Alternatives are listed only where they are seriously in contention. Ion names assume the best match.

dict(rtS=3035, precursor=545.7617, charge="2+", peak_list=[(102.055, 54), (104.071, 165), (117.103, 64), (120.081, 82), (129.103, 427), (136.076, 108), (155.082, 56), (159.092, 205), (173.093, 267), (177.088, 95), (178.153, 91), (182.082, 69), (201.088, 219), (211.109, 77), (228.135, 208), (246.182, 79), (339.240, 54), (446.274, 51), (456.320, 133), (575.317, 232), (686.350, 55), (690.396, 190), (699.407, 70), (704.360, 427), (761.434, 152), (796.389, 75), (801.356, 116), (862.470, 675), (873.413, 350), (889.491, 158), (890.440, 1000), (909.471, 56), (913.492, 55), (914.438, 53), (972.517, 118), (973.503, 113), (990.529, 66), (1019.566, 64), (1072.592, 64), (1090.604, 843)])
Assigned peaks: 102.06 = imm(E), 159.09 = imm(W), 173.09 = a2, 177.09 = y2, 201.09 = b2, 446.27 = y4, 575.32 = y5, 686.35 = y6-H2O, 704.36 = y6, 801.36 = b6, 873.41 = y7-NH3, 890.44 = y7, 914.44 = b7
Possible identities:
1. AEWEERISA (prob. 99%)
Theoretical neutral mass: 1089.5091 Da; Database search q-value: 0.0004; Neutral mass: 1089.509 Da; Residues the ladder does not order: A1-E2, S8-A9
Another precursor seems to contribute: VQYNEPLKV, 2+, precursor 545.30. Ions: 228.14 = b2, 246.18 = y2, 456.32 = y4, 699.41 = y6, 862.47 = y7, 972.52 = b8, 990.53 = y8

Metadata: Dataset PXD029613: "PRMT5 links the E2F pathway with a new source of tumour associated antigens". Species: Homo sapiens. The sample: strain: HCT116; material: colon cancer cells. Digestion protocol: none (no protease). Instrument: Orbitrap Fusion Lumos.